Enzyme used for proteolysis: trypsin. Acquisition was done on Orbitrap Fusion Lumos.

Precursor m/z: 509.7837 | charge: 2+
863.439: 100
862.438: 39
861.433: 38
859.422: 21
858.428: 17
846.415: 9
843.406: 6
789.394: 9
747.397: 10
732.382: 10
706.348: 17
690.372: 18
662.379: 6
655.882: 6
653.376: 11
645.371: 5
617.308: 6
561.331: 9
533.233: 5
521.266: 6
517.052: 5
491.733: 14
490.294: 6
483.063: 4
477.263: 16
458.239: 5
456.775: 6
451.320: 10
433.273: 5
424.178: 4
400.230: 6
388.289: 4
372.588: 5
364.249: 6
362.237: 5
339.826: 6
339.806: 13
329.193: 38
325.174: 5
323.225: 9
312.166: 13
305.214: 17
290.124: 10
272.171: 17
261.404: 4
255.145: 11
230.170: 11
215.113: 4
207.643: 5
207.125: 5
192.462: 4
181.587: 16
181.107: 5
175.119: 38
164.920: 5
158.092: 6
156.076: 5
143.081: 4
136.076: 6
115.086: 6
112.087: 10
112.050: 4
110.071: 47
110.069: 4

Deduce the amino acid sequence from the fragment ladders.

The 2+ precursor ion, m/z 509.7837, has neutral mass 1017.553 Da.

y fragments, read from the C-terminus, starting with one water and one proton (19.018):
y1 175.119: +156.101 = R
y2 272.171: +97.052 = P
y3 329.193: +57.022 = G
y4 458.239: +129.046 = E
What remains between the final y ion and the whole peptide (MH+)? 560.32 = a gap consistent with Q + Q, after taking off the terminal +304.21

b series, N-terminal residue first, counted from a proton (1.007):
b1 362.237: +361.230 = G with the terminal +304.21
b2 490.294: +128.057 = Q
b3 561.331: +71.037 = A
b4 690.372: +129.041 = E
b5 747.397: +57.025 = G
From: last b ion; to: whole peptide (MH+ - H2O); difference: 253.15 = a gap, perhaps P + R

Match = (tmtpro)-GQAEGPR, mass (calc.) = 1017.553 Da.

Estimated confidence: very high
Interpreted peaks:
112.087 imm(R-NH3)
158.092 y1-NH3
175.119 y1
255.145 y2-NH3
272.171 y2
305.214 whole tag
312.166 y3-NH3
329.193 y3
362.237 b1
458.239 y4
490.294 b2
561.331 b3
662.379 a4
690.372 b4
747.397 b5